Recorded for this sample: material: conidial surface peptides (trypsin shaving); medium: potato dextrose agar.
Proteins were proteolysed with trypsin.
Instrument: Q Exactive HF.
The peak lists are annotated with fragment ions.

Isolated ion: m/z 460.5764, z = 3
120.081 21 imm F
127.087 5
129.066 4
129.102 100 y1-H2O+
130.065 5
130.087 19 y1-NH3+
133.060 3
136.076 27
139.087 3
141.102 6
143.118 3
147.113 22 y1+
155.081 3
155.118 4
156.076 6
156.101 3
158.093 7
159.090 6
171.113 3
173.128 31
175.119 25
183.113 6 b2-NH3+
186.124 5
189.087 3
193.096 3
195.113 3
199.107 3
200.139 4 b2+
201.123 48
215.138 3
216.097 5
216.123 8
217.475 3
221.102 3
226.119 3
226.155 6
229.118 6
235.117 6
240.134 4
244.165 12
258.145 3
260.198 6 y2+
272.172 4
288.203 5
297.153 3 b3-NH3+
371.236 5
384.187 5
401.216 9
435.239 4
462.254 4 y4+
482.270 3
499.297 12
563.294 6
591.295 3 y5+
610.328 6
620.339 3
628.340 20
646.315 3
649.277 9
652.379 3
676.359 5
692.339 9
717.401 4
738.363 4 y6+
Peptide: AKNAKEFEDSIK
P(correct): 99%
Intensity explained: 33%
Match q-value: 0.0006
Precursor neutral mass: 1378.707 Da
Residues whose order the peaks leave open: A1-K2, N3-E6, D9-S10